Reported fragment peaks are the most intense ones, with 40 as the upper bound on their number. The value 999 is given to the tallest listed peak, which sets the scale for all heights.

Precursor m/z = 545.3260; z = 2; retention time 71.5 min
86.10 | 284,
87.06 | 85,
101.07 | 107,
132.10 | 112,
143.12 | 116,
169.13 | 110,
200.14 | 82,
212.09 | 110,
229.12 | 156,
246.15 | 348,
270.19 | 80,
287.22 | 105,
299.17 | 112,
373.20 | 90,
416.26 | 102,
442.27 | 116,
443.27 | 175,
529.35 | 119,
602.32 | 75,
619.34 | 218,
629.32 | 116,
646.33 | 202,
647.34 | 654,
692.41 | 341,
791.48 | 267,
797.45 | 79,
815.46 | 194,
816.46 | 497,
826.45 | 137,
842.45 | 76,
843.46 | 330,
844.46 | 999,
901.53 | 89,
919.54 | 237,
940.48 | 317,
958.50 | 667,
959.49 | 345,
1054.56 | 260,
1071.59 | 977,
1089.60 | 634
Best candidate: GLQVYIRQL, probability 0.99
PTMs: none
Formula: C50H84N14O13
Calculated mass: 1088.6342 Da
Mass error: +3.0 ppm
Explained intensity: 18%
Bond coverage: 6 of 8
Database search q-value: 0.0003
Protein: Apoptosis inhibitor 5 (API5, Q9BZZ5)
Organism: Homo sapiens
Measured neutral mass: 1088.637 Da
Order not shown by the fragments: G1-L2, R7-Q8
What each peak is: 86.10 immonium L/I, 101.07 immonium Q, 132.10 y1, 143.12 a2, 299.17 b3, 416.26 y3, 529.35 y4, 692.41 y5, 791.48 y6, 919.54 y7

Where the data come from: Sample source (organism): Homo sapiens. Sample conditions: run type: fraction series; strain: SK-N-MC expressing HLA-A*02:01; material: cells; health: Ewing sarcoma; treatment: untreated; extract: HLA class I peptides (bb7.2 immunoprecipitation); fraction: 6. The samples were not digested with a protease. Which instrument? Orbitrap Fusion.